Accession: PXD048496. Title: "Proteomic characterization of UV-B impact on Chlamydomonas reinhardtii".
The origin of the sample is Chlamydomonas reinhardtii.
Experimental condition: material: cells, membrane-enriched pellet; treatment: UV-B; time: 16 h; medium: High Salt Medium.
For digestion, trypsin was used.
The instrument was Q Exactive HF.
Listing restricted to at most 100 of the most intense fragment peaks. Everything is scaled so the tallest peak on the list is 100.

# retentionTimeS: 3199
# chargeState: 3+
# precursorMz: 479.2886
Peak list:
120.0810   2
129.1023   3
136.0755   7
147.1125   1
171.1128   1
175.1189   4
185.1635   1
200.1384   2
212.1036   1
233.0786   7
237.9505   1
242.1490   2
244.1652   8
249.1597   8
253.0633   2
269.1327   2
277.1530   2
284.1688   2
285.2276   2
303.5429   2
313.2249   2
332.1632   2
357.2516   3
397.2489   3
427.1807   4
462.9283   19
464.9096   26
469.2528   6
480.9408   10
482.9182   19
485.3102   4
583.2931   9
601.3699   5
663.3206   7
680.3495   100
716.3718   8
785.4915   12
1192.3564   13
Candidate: AKLPDVDVLQLPK
Est. probability: 90%
Alternative assignments: none
Monoisotopic mass: 1434.8446 Da | Explained intensity: 8% | Bonds covered: 6 of 12 | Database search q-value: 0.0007 | Protein match: Uncharacterized protein (CHLRE_10g439900v5, A0A2K3DAF7) | Position in protein: 281-293 | Species: Chlamydomonas reinhardtii | Precursor neutral mass: 1434.844 Da
Fragment ions:
- 147.1125: y1
- 244.1652: y2
- 357.2516: y3
- 485.3102: y4
- 200.1384: b2
- 313.2249: b3
- 129.1023: y1-H2O
- 285.2276: a3